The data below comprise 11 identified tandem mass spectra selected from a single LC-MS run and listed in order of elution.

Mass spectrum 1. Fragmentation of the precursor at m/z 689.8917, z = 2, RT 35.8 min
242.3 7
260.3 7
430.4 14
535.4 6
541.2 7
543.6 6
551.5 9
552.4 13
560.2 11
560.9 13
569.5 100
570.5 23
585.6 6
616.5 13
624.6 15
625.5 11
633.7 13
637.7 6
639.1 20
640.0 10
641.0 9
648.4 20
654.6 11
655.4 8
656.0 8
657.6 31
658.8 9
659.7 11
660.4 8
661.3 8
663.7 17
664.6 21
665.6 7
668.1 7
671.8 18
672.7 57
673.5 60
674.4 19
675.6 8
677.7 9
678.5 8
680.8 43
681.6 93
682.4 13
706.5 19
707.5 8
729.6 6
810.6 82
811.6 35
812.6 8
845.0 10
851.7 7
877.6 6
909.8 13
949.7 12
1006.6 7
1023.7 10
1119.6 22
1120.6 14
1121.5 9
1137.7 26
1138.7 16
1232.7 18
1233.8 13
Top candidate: LQNNVHGSVGIIK
Confidence in the match: confident, 99%
Modifications: none | Explained intensity: 51% | Backbone bonds with an ion: 11 of 12 | Observed mass: 1377.769 Da | Stretches of unproven order: S8-V9
Assigned peaks: 260.3 [y2], 430.4 [y4], 551.5 [b5-H2O or b11-H2O(2+)], 552.4 [b5-NH3], 569.5 [b5 or y11(2+)], 616.5 [y6], 633.7 [y12(2+)], 673.5 [y7], 674.4 [y7 M+1], 680.8 [prec-H2O(2+)], 706.5 [b6], 707.5 [b6 M+1], 810.6 [y8], 811.6 [y8 M+1], 909.8 [y9], 949.7 [b9], 1006.6 [b10], 1023.7 [y10], 1119.6 [b11], 1120.6 [b11 M+1], 1137.7 [y11], 1138.7 [y11 M+1], 1232.7 [b12], 1233.8 [b12 M+1]

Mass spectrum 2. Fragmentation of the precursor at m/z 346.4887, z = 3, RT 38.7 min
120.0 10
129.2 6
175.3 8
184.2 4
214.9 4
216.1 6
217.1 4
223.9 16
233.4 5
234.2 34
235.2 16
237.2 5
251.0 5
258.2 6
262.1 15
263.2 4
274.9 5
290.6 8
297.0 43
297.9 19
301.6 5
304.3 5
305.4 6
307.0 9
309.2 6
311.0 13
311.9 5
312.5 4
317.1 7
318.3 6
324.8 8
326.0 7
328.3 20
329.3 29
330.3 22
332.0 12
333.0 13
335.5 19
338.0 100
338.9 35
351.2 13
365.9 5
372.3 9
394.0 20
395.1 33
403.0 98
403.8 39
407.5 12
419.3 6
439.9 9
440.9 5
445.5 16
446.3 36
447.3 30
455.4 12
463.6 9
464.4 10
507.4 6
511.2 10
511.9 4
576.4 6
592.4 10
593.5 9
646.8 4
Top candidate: C[+57.0215]FHFPDSK
Confidence in the match: confident, 98%
Modifications: carbamidomethylation on C1 | Explained intensity: 28% | Backbone bonds with an ion: 4 of 7 | Observed mass: 1036.444 Da | Stretches of unproven order: C1-F2, H3-F4, S7-K8
Assigned peaks: 120.0 [imm F], 129.2 [y1-H2O], 175.3 [y3(2+)], 223.9 [y4(2+)], 234.2 [y2], 297.0 [b4(2+) or y5(2+)], 365.9 [y6(2+)], 403.0 [b6(2+)], 446.3 [y4 or b7(2+)], 592.4 [b4]

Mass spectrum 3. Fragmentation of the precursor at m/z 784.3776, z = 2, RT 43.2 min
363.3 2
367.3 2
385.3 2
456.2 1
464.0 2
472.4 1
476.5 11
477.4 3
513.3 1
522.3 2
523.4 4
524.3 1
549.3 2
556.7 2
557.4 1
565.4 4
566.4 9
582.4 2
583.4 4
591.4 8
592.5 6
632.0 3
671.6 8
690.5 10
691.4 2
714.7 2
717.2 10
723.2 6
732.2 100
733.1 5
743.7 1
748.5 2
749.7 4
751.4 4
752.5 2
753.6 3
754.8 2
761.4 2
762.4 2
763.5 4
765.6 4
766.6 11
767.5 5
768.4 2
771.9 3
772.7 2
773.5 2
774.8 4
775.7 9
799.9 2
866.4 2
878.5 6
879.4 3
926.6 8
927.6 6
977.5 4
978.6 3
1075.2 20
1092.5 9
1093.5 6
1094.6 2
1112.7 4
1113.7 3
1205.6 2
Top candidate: [-17.0265]-QDSAAGEHVVDLSTR
Confidence in the match: probable, 90%
Modifications: cyclisation to pyroglutamate on the N-terminus | Explained intensity: 28% | Backbone bonds with an ion: 6 of 14 | Observed mass: 1566.741 Da | Stretches of unproven order: Q1-A5, G6-E7, H8-V9, S13-R15
Assigned peaks: 363.3 [y3], 367.3 [b4-H2O], 476.5 [y4], 477.4 [y4 M+1], 591.4 [y5], 690.5 [y6], 691.4 [y6 M+1], 751.4 [a8], 762.4 [b8-NH3], 775.7 [prec-H2O(2+)], 878.5 [b9], 879.4 [b9 M+1], 926.6 [y8], 977.5 [b10], 978.6 [b10 M+1], 1092.5 [b11], 1093.5 [b11 M+1], 1112.7 [y10], 1113.7 [y10 M+1], 1205.6 [b12]

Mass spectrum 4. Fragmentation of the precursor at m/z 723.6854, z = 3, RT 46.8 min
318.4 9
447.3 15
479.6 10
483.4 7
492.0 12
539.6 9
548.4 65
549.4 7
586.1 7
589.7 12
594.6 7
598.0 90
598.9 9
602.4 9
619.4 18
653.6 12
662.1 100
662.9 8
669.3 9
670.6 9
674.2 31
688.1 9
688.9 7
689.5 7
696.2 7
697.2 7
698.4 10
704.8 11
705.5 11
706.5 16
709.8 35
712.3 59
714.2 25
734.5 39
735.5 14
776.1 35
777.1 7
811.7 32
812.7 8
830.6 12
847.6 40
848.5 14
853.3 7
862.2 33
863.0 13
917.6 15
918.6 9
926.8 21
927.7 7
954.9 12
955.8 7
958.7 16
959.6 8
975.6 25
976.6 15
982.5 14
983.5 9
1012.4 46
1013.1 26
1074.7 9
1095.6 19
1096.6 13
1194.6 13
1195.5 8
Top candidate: NPSASHSDSVLVQIDATEGNK
Confidence in the match: confident, 99%
Modifications: none | Explained intensity: 61% | Backbone bonds with an ion: 11 of 20 | Observed mass: 2168.034 Da | Stretches of unproven order: N1-V10
Assigned peaks: 318.4 [y3], 447.3 [y4], 492.0 [b10(2+)], 548.4 [y5], 549.4 [y5 M+1], 594.6 [y11(2+)], 598.0 [b12(2+)], 602.4 [y6-NH3], 619.4 [y6], 662.1 [b13(2+)], 734.5 [y7], 735.5 [y7 M+1], 776.1 [b15(2+)], 811.7 [b16(2+)], 847.6 [y8], 848.5 [y8 M+1], 862.2 [b17(2+)], 917.6 [b18-H2O(2+)], 954.9 [b19(2+)], 975.6 [y9], 976.6 [y9 M+1], 982.5 [b10], 983.5 [b10 M+1], 1012.4 [b20(2+)], 1074.7 [y10], 1095.6 [b11], 1096.6 [b11 M+1], 1194.6 [b12], 1195.5 [b12 M+1]

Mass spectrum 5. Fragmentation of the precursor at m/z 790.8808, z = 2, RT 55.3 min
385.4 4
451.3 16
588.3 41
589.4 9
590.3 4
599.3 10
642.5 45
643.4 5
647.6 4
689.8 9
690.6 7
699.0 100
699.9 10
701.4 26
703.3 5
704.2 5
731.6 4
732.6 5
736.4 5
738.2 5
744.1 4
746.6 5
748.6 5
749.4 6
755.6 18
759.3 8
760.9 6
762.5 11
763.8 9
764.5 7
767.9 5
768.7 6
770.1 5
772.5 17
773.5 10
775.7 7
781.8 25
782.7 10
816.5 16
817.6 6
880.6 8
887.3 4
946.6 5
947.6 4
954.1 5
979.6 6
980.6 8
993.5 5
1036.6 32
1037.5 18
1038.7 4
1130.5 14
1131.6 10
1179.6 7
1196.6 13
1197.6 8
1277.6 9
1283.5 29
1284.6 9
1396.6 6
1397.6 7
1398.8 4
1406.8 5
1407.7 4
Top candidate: AILSC[+57.0215]GYDLHFER
Confidence in the match: confident, 99%
Modifications: carbamidomethylation on C5 | Explained intensity: 68% | Backbone bonds with an ion: 12 of 12 | Observed mass: 1579.747 Da | Stretches of unproven order: none
Assigned peaks: 385.4 [b4], 451.3 [y3], 588.3 [y4], 589.4 [y4 M+1], 642.5 [y10(2+)], 689.8 [y11-H2O(2+)], 699.0 [y11(2+)], 701.4 [y5], 755.6 [y12(2+)], 781.8 [prec-H2O(2+)], 816.5 [y6], 817.6 [y6 M+1], 880.6 [b8], 979.6 [y7], 993.5 [b9], 1036.6 [y8], 1037.5 [y8 M+1], 1130.5 [b10], 1131.6 [b10 M+1], 1179.6 [y9-NH3], 1196.6 [y9], 1197.6 [y9 M+1], 1277.6 [b11], 1283.5 [y10], 1284.6 [y10 M+1], 1396.6 [y11], 1406.8 [b12], 1407.7 [b12 M+1]

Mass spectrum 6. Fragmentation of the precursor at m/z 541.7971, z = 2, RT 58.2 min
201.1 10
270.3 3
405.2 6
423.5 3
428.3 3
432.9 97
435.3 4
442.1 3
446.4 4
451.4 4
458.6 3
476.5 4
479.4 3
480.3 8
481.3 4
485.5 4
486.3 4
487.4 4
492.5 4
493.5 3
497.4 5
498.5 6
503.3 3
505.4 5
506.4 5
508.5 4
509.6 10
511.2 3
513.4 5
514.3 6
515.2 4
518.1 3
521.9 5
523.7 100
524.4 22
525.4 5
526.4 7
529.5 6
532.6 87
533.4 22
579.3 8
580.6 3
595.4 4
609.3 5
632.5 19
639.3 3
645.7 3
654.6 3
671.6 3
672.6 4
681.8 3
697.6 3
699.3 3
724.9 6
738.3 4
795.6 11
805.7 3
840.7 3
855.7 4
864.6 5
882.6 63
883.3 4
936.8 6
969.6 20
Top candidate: ISSYVSWIK
Confidence in the match: confident, 99%
Modifications: none | Explained intensity: 47% | Backbone bonds with an ion: 5 of 8 | Observed mass: 1081.580 Da | Stretches of unproven order: V5-S6, W7-K9
Assigned peaks: 201.1 [b2], 270.3 [b3-H2O], 428.3 [y3-H2O], 432.9 [y7-H2O(2+)], 446.4 [y3], 451.4 [b4], 532.6 [prec-H2O(2+)], 632.5 [y5], 795.6 [y6], 864.6 [y7-H2O], 882.6 [y7], 969.6 [y8]

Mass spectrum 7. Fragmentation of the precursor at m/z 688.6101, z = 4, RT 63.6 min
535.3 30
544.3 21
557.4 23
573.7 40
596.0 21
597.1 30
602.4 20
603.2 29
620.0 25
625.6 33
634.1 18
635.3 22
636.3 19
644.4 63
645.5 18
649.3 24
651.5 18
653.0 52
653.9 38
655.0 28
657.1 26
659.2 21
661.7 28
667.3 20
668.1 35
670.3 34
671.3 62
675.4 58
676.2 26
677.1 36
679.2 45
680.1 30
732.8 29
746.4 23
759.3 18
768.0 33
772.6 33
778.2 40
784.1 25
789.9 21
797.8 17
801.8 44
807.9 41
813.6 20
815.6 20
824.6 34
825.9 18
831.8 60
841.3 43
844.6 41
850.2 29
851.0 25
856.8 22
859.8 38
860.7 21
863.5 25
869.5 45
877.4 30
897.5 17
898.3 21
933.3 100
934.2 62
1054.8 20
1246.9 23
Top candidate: NAQAPLSLTESHLATLASSSQSPEAIK
Confidence in the match: probable, 90%
Modifications: none | Explained intensity: 18% | Backbone bonds with an ion: 8 of 26 | Observed mass: 2750.411 Da | Stretches of unproven order: N1-H12, L13-T15, A17-S19, P23-A25, I26-K27
Assigned peaks: 557.4 [y5], 625.6 [b12(2+)], 644.4 [y6], 645.5 [y6 M+1], 768.0 [b15(2+)], 772.6 [y7], 815.6 [b16-H2O(2+)], 824.6 [b16(2+)], 859.8 [y8], 860.7 [y8 M+1], 1054.8 [b21(2+)], 1246.9 [b25(2+)]

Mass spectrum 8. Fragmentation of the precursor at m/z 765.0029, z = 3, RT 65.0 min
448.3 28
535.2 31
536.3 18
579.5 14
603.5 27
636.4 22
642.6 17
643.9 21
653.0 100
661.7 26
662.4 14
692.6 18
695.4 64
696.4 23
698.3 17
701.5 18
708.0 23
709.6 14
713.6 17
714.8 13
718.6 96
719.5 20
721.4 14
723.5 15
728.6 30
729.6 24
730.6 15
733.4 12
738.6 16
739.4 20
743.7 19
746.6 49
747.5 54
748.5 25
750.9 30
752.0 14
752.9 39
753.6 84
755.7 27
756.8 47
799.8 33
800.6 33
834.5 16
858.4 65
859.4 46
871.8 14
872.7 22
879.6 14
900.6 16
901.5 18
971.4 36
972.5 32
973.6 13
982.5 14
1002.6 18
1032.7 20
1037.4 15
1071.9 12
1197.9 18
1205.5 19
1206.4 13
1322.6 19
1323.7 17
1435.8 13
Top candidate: EGTEEQDTFVSVIYC[+57.0215]SGTDR
Confidence in the match: probable, 90%
Modifications: carbamidomethylation on C15 | Explained intensity: 38% | Backbone bonds with an ion: 9 of 19 | Observed mass: 2291.987 Da | Stretches of unproven order: E1-D7, T8-F9, S11-V12, G17-T18, D19-R20
Assigned peaks: 448.3 [y4], 535.2 [y5], 579.5 [y10(2+)], 603.5 [b11-H2O(2+)], 653.0 [b12-H2O(2+)], 695.4 [y6], 696.4 [y6 M+1], 709.6 [b13-H2O(2+)], 718.6 [b13(2+)], 752.9 [y13(2+)], 799.8 [b14(2+)], 858.4 [y7], 971.4 [y8], 1002.6 [b18(2+)], 1037.4 [b9], 1322.6 [b12], 1323.7 [b12 M+1], 1435.8 [b13]

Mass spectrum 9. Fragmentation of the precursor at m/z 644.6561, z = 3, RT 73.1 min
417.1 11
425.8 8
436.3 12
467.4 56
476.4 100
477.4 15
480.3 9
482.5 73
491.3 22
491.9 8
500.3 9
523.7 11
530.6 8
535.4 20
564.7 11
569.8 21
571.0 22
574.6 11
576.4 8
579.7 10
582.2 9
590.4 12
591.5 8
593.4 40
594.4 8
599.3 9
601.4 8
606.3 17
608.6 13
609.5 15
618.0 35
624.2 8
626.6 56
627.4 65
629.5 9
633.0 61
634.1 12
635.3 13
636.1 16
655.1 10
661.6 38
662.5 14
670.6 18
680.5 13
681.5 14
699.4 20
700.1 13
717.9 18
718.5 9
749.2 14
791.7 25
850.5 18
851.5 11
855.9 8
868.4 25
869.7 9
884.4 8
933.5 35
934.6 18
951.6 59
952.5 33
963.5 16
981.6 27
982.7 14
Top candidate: FGQFISSTLPTFAVC[+57.0215]EK
Confidence in the match: confident, 99%
Modifications: carbamidomethylation on C15 | Explained intensity: 38% | Backbone bonds with an ion: 9 of 16 | Observed mass: 1930.946 Da | Stretches of unproven order: F1-F4, S7-T8, P10-T11, C15-K17
Assigned peaks: 436.3 [y3], 476.4 [y8(2+)], 480.3 [b4], 482.5 [b9-H2O(2+)], 535.4 [y4], 576.4 [b5-NH3], 590.4 [b11(2+)], 593.4 [b5], 594.4 [b5 M+1], 606.3 [y5], 670.6 [y12(2+)], 680.5 [b6], 699.4 [b13(2+)], 868.4 [b8], 951.6 [y8], 952.5 [y8 M+1], 981.6 [b9], 982.7 [b9 M+1]

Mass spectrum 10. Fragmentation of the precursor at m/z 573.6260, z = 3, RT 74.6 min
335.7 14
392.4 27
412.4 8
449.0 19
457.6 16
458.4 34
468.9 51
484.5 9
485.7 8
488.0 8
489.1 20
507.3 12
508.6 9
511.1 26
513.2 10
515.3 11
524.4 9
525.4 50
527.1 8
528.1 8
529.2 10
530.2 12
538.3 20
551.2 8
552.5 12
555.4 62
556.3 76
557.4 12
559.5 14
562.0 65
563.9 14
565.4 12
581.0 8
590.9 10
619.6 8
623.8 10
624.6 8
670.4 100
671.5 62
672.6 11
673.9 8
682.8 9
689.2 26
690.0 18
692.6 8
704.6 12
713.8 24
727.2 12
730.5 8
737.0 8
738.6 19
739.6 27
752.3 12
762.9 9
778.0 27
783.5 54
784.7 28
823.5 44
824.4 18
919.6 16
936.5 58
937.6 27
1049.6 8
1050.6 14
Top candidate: FTTSGEEALIFQTFK
Confidence in the match: probable, 90%
Modifications: none | Explained intensity: 37% | Backbone bonds with an ion: 4 of 14 | Observed mass: 1717.856 Da | Stretches of unproven order: F1-E7, F11-K15
Assigned peaks: 392.4 [y6(2+)], 412.4 [b8(2+)], 449.0 [y7(2+)], 468.9 [b9(2+)], 484.5 [y8(2+)], 525.4 [b10(2+)], 670.4 [y5], 752.3 [b7], 783.5 [y6], 784.7 [y6 M+1], 823.5 [b8], 824.4 [b8 M+1], 936.5 [b9], 937.6 [b9 M+1], 1049.6 [b10]

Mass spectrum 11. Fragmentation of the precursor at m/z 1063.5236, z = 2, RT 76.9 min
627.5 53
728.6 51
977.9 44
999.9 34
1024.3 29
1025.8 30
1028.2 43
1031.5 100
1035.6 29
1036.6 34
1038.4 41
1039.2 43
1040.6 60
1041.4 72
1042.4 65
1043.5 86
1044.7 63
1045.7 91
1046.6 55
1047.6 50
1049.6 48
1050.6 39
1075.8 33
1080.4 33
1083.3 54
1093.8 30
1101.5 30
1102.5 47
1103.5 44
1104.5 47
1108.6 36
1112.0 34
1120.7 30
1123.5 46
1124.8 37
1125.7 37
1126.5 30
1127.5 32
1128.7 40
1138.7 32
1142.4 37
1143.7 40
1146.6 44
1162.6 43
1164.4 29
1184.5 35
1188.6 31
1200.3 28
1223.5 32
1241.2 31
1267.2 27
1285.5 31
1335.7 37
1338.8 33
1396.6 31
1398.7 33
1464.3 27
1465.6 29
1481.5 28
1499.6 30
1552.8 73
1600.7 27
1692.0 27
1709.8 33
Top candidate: LFSLLSDC[+57.0215]M[+15.9949]WETPIAQAK
Confidence in the match: probable, 90%
Modifications: carbamidomethylation on C8 and oxidation on M9 | Explained intensity: 18% | Backbone bonds with an ion: 6 of 17 | Observed mass: 2125.033 Da | Stretches of unproven order: L1-L5, D7-M9, W10-E11, P13-I14, A15-K18
Assigned peaks: 627.5 [y6], 728.6 [y7], 1043.5 [y9], 1044.7 [y9 M+1], 1398.7 [b11], 1465.6 [y12], 1499.6 [b12], 1552.8 [y13], 1692.0 [b14-H2O], 1709.8 [b14]

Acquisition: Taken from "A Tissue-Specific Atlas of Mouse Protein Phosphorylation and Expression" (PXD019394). This one is from Mus musculus. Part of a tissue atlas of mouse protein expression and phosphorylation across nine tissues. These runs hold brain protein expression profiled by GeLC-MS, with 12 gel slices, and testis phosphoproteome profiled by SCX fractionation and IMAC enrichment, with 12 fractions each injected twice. Sample details: run type: fraction series; material: brain; extract: whole proteome, in-gel tryptic digest; fraction: 1. Proteins were digested with trypsin. How were the spectra acquired? On LTQ Orbitrap, using CID. Fragment m/z values are accurate only to about 0.5.